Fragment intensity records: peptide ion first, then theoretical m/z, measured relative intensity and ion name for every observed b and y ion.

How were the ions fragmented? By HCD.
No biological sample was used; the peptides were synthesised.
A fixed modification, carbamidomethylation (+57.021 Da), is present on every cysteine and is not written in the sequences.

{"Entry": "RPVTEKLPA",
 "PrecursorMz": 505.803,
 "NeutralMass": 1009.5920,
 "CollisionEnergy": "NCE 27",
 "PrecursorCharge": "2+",
 "peak_list": [[824.499,99,"b7+"],[711.415,18,"b6+"],[583.320,3,"b5+"],[461.279,10,"b8++"],[412.753,13,"b7++"],[356.211,1,"b6++"],[300.192,8,"y3+"],[187.108,100,"y2+"]]}

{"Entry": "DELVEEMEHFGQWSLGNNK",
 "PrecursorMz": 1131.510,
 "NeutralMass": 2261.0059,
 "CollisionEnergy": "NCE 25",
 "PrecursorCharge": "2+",
 "peak_list": [[1444.605,18,"b12+"],[1416.666,13,"y12+"],[1316.546,15,"b11+"],[1287.623,45,"y11+"],[1259.525,45,"b10+"],[1150.564,58,"y10+"],[1112.456,49,"b9+"],[1073.997,77,"y18++"],[1058.458,18,"b18++"],[1009.475,68,"y17++"],[1003.496,94,"y9+"],[975.398,21,"b8+"],[952.933,42,"y16++"],[946.474,15,"y8+"],[903.399,66,"y15++"],[846.355,13,"b7+"],[838.878,51,"y14++"],[818.416,57,"y7+"],[715.314,47,"b6+"],[632.336,76,"y6+"],[586.272,20,"b5+"],[545.304,44,"y5+"],[457.229,36,"b4+"],[432.220,100,"y4+"],[375.199,20,"y3+"],[358.161,69,"b3+"],[261.156,17,"y2+"],[245.077,21,"b2+"]]}

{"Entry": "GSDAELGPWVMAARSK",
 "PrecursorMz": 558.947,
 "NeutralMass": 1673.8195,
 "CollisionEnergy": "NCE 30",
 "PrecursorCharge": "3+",
 "peak_list": [[1215.667,2,"y11+"],[1102.583,16,"y10+"],[1045.561,16,"y9+"],[948.508,14,"y8+"],[765.890,24,"y14++"],[762.429,42,"y7+"],[708.377,31,"y13++"],[672.858,34,"y12++"],[663.361,81,"y6+"],[608.337,57,"y11++"],[573.251,2,"b6+"],[551.795,100,"y10++"],[532.320,34,"y5+"],[523.284,47,"y9++"],[474.758,2,"y8++"],[461.283,14,"y4+"],[460.167,6,"b5+"],[390.246,6,"y3+"],[332.184,6,"y6++"],[331.125,10,"b4+"],[260.088,25,"b3+"],[234.145,3,"y2+"],[147.113,3,"y1+"],[145.061,18,"b2+"]]}

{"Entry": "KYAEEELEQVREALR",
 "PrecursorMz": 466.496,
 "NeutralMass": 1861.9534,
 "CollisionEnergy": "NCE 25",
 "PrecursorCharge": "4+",
 "peak_list": [[863.415,2,"b7+"],[786.405,12,"y13++"],[750.330,22,"b6+"],[686.365,4,"y11++"],[621.844,28,"y10++"],[621.288,18,"b5+"],[557.322,82,"y9++"],[500.780,100,"y8++"],[492.245,16,"b4+"],[436.259,29,"y7++"],[432.211,2,"b7++"],[375.669,3,"b6++"],[372.230,18,"y6++"],[371.884,11,"y9+++"],[363.203,8,"b3+"],[359.240,2,"y3+"],[334.189,2,"y8+++"],[322.696,5,"y5++"],[311.148,1,"b5++"],[292.166,2,"b2+"],[288.203,3,"y2+"],[175.119,3,"y1+"]]}